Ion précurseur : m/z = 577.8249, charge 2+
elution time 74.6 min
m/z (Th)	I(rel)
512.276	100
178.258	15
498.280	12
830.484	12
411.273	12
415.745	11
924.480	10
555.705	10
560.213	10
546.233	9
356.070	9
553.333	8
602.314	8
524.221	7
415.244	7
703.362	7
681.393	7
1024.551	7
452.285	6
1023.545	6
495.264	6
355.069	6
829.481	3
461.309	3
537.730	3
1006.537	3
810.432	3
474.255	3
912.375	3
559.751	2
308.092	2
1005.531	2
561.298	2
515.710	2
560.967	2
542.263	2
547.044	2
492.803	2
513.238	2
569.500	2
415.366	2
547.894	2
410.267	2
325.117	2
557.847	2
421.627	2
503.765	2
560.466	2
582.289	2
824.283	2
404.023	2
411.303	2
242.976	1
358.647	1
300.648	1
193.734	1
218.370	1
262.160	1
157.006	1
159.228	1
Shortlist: {"LPQLTGAENVL": "99%"}
Monoisotopic mass: 1153.6343 Da
Precursor mass error: +0.8 ppm
Intensity explained: 20%
Backbone bonds with an ion: 6 of 10
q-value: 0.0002
From protein: Nck-associated protein 1-like (NCKAP1L, P55160)
Residues: 895-905
Protein's organism: Homo sapiens
Measured neutral mass: 1153.635 Da
Stretches of unproven order: L1-L4, G6-A7
Interpreted peaks:
mz,ion
452.285,b4
474.255,y4
553.333,b5
602.314,y6
681.393,b7
703.362,y7
810.432,b8
924.480,b9
1005.531,b10-H2O
1006.537,b10-H2O isotope
1023.545,b10
1024.551,b10 isotope

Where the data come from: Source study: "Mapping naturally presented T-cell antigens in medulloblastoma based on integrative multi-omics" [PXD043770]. The sample comes from Homo sapiens. The sample: material: brain tumor tissue; clinical group: medulloblastoma; extract: HLA class I immunoprecipitation (W6/32). No protease was used to prepare these peptides. These are CID spectra acquired on Orbitrap Fusion Lumos.